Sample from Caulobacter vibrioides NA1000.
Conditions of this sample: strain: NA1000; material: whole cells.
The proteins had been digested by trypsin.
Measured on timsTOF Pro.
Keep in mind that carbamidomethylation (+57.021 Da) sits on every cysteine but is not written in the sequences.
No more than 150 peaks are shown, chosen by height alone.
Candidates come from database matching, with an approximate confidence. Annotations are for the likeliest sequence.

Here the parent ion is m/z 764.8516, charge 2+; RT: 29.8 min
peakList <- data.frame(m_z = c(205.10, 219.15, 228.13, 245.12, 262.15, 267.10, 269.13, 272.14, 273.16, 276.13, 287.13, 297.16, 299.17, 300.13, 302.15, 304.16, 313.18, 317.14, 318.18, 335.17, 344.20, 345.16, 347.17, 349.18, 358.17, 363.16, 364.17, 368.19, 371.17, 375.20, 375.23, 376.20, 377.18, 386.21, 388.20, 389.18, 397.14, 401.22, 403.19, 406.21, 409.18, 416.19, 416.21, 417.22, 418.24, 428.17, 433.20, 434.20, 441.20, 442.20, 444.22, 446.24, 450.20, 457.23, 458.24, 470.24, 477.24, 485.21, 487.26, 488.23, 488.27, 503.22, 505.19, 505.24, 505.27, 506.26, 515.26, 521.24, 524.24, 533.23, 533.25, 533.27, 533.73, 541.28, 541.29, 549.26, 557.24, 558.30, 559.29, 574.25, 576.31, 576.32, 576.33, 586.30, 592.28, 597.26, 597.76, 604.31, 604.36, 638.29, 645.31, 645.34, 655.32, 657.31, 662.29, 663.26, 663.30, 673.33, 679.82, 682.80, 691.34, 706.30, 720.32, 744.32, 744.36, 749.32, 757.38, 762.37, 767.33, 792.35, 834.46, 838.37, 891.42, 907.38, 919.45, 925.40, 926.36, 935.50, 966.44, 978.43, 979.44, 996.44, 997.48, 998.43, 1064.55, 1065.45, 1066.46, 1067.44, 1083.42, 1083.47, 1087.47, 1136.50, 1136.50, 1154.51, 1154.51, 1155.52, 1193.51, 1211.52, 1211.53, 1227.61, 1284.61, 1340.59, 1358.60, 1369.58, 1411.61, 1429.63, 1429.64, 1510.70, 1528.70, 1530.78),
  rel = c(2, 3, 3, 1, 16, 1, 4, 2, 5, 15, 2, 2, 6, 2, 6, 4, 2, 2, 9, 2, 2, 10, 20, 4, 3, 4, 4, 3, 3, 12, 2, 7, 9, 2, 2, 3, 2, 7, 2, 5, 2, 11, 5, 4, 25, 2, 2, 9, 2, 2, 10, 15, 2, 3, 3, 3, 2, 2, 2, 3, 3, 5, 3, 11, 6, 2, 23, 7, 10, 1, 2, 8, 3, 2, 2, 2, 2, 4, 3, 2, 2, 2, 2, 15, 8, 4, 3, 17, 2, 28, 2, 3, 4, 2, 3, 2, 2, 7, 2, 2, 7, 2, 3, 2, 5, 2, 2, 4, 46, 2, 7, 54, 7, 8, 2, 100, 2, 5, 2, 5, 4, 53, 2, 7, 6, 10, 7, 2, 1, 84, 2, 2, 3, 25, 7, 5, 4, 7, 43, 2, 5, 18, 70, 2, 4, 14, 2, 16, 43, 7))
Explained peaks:
internal-FG	205.10
y(2)-NH3	245.12
y(2)	262.15
internal-AFG	276.13
internal-GASA	287.13
internal-ASAS	317.14
b(3)	318.18
internal-AFGA	347.17
internal-FGAS	363.16
b(4)	375.20
y(3)	377.18
a(5)	418.24
b(5)	446.24
a(6)	505.27
b(6)-H2O	515.26
y(4)	524.24
y(10)-H2O 2+	533.23
b(6)	533.27
a(7)	576.31
b(7)-H2O	586.30
y(12)-H2O 2+	597.26
y(12)-H2O 2+ 13C	597.76
b(7)	604.31
y(5)	638.29
b(8)-H2O	673.33
b(8)	691.34
b(9)-H2O	744.36
y(6)-H2O	749.32
b(9)	762.37
y(6)	767.33
y(7)	838.37
b(10)	891.42
y(8)-H2O	907.38
y(8)	925.40
y(9)-H2O	978.43
y(9)-H2O 13C	979.44
y(9)	996.44
y(10)-H2O	1065.45
y(10)-H2O 13C	1066.46
y(10)	1083.47
y(11)-H2O	1136.50
y(11)	1154.51
y(11) 13C	1155.52
y(12)-H2O	1193.51
y(12)	1211.53
y(13)-H2O	1340.59
y(13)	1358.60
y(14)-H2O	1411.61
y(14)	1429.63
p	1528.70
Proposed sequence: VAFGASASAENFDSR
Assignment confidence: secure
Competing matches: n/a
Modifications: none | Elemental formula: C65H97N19O24 | Backbone bonds with an ion: 13 of 14 | From protein: Histidine phosphotransferase ChpT (chpT, A0A0H3CDR5) | Location: 81-95 | Neutral mass: 1527.689 Da | Residues the ladder does not order: S14-R15